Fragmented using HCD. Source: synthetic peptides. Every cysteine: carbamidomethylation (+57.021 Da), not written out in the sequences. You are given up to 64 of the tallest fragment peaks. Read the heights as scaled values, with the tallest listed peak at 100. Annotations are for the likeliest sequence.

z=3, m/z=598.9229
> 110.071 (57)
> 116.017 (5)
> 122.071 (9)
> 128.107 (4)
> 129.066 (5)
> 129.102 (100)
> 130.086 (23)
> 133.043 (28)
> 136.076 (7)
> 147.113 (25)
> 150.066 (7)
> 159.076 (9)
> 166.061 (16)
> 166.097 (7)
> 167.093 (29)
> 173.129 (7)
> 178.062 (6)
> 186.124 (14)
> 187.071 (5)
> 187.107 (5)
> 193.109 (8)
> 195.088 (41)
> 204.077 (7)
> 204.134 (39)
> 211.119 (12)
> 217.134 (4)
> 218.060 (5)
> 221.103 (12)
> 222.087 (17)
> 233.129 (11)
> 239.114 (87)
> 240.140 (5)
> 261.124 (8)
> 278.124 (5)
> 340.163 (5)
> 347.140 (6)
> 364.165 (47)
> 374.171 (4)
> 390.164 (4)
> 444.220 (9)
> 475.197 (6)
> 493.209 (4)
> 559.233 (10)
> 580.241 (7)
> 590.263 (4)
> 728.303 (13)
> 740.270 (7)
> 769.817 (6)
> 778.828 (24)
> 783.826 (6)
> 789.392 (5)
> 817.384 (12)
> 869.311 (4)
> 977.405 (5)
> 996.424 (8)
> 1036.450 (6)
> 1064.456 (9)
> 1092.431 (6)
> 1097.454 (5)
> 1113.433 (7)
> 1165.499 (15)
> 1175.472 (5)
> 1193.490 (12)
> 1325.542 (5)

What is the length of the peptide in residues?
15 residues.

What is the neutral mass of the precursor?
1793.747 Da, i.e. (m/z − 1.00728) × 3.

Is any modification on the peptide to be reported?
No, nothing to report.

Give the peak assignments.
m/z 147.113: y1+
m/z 204.134: y2+
m/z 364.165: y3+
m/z 493.209: y4+
m/z 580.241: y5+
m/z 740.270: y6+
m/z 869.311: y7+
m/z 1113.433: y9+
m/z 728.303: y12++
m/z 778.828: y13++
m/z 239.114: b2+
m/z 340.163: b3+
m/z 129.102: y1-H2O+
m/z 130.086: y1-NH3+
m/z 186.124: y2-H2O+
m/z 187.107: y2-NH3+
m/z 347.140: y3-NH3+
m/z 475.197: y4-H2O+
m/z 769.817: y13-H2O++
m/z 221.103: b2-H2O+
m/z 211.119: a2+
m/z 159.076: internal TG
m/z 187.071: internal GE
m/z 218.060: internal CG
m/z 374.171: internal PFE
m/z 444.220: internal TGER
m/z 110.071: immonium H
m/z 133.043: immonium C(cam)

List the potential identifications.
THTGERPFECSECGK
Chance of being right: 99%

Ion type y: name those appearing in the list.
y1, y2, y3, y4, y5, y6, y7, y9, y12 and y13.

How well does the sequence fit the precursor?
Calculation gives m/z 598.9226, hence an error of +0.4 ppm.

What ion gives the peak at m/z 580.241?
m/z 580.241 is y5+: the last 5 residues (SECGK), charge 1+.